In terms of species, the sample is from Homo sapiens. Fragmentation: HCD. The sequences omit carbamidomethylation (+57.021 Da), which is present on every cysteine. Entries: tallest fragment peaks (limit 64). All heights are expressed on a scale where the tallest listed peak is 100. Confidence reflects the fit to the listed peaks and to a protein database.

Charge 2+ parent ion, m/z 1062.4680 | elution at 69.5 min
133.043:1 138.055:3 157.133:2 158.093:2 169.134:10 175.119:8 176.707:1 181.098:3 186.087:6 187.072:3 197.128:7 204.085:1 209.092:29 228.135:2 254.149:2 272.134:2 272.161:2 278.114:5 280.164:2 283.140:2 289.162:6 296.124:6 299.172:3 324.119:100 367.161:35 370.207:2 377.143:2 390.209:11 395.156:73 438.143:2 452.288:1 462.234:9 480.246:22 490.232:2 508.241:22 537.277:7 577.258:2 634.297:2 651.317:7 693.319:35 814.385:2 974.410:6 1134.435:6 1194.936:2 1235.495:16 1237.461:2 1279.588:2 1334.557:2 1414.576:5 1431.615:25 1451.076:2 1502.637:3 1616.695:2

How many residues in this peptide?
Length: 18 residues.

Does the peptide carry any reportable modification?
Yes, as follows: cyclisation to pyroglutamate on the N-terminus.

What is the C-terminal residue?
Arginine, i.e. R.

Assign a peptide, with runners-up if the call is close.
[-17.0265]-QPDAINAPVTCCYNFTNR
Probability correct: 99%

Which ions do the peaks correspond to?
y1 at 175.119; y2 at 289.162; y3 at 390.209; y4 at 537.277; y5 at 651.317; y6 at 814.385; y7 at 974.410; y8 at 1134.435; y9 at 1235.495; y10 at 1334.557; y11 at 1431.615; y12 at 1502.637; y13 at 1616.695; b2 at 209.092; b3 at 324.119; b4 at 395.156; b5 at 508.241; b7 at 693.319; y1-NH3 at 158.093; y2-NH3 at 272.134; y5-NH3 at 634.297; y11-NH3 at 1414.576; b4-H2O at 377.143; b5-H2O at 490.232; a2 at 181.098; a3 at 296.124; a4 at 367.161; a5 at 480.246; internal PV-CO at 169.134; internal NA at 186.087; internal DA at 187.072; internal PV at 197.128; internal IN at 228.135; internal YN at 278.114; internal NAP at 283.140; internal AIN at 299.172; internal AINA at 370.207; internal CYN at 438.143; imm(C(cam)) at 133.043

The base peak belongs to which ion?
The peak at m/z 324.119 is the ion b3, which here means the first 3 residues (QPD), charge 1+.

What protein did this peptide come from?
C-C motif chemokine 2 (CCL2, P13500), residues 24 to 41.

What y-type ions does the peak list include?
y1, y2, y3, y4, y5, y6, y7, y8, y9, y10, y11, y12 and y13.